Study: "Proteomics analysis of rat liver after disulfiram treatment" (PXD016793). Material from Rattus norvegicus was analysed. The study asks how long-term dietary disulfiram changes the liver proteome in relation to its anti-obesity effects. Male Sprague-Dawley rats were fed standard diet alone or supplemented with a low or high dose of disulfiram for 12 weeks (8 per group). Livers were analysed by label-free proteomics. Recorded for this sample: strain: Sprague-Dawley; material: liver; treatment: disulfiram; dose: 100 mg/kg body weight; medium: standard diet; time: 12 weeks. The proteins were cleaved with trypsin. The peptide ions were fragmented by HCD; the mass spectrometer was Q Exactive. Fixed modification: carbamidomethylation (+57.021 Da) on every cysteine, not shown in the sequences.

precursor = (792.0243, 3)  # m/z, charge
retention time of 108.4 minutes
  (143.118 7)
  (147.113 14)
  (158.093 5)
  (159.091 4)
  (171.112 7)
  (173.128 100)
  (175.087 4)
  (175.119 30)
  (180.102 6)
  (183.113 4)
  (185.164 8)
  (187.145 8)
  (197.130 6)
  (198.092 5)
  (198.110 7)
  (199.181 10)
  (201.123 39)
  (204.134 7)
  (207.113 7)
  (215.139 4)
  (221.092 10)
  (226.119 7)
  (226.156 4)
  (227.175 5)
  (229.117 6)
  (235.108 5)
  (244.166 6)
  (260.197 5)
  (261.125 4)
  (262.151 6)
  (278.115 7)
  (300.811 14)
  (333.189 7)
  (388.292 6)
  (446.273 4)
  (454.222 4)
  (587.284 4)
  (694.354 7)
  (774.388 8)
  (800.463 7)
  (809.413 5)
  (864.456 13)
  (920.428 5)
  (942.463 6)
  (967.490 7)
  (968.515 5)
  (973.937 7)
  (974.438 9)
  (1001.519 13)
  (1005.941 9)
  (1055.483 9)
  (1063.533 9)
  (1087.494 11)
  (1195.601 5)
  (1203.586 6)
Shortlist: {"TVYGGGCSEM[Oxidation]LMAHAVTM[Oxidation]LASR": 0.75, "TVYGGGCSEMLM[Oxidation]AHAVTM[Oxidation]LASR": 0.20}
The peaks do not settle the modification site.
From protein: T-complex protein 1 subunit beta (Cct2, Q5XIM9)
Taxon: Rattus norvegicus
Fragment ions for the first candidate:
173.128	a2
201.123	b2
175.119	y1
864.456	y8
1001.519	y9
221.092	int. YG
1005.941	y19++
694.354	y6
143.118	int. AV-CO
278.115	int. YGG
171.112	int. AV
333.189	y3
800.463	y8-CH4SO
1203.586	y11
262.151	y2
158.093	y1-NH3
183.113	b2-H2O
446.273	y4
261.125	int. M[Oxidation]L